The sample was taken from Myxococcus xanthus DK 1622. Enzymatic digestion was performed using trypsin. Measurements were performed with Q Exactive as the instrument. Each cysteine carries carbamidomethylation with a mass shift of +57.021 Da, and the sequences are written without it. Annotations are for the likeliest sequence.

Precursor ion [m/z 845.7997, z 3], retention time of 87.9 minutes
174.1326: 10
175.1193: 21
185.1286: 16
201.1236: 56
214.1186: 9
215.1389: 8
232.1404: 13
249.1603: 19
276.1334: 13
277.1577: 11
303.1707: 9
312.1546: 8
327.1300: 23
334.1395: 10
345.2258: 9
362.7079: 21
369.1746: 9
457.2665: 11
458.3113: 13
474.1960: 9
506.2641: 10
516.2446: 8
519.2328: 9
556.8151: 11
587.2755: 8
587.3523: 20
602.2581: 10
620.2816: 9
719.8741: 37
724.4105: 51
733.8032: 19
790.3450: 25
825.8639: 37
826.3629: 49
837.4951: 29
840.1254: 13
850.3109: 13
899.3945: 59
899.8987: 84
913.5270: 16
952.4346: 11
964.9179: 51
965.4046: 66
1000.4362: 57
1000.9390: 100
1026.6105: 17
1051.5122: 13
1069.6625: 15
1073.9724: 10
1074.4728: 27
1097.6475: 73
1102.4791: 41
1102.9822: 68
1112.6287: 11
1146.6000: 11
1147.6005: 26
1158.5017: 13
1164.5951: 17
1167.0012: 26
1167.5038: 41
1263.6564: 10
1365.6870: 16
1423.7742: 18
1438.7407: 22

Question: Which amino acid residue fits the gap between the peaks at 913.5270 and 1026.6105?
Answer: Gap of 113.0835 observed, consistent with residue mass 113.0841 for leucine or isoleucine (L/I).

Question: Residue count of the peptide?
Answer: Residue count: 22.

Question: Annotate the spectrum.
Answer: 175.1193 y1+ +R | 232.1404 y2+ +G | 345.2258 y3+ +L | 458.3113 y4+ +L | 587.3523 y5+ +E | 724.4105 y6+ +H | 362.7079 y6++ | 837.4951 y7+ +I | 1112.6287 y9+ +FQ | 556.8151 y9++ | 1438.7407 y12+ +PND | 719.8741 y12++ | 277.1577 b2+ +YL | 913.5270 b8+ | 457.2665 b8++ | 1026.6105 b9+ +L | 1097.6475 b10+ +A | 1423.7742 b13+ +PND | 249.1603 a2+ | 840.1254 prec-NH3+++ | 327.1300 internal-PND | 474.1960 internal-PNDF | 602.2581 internal-PNDFQ

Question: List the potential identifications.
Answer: YLALRPQALAPNDFQIHELLGR
Confidence: 99%

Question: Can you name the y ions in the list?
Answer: y1, y2, y3, y4, y5, y6, y7, y9 and y12.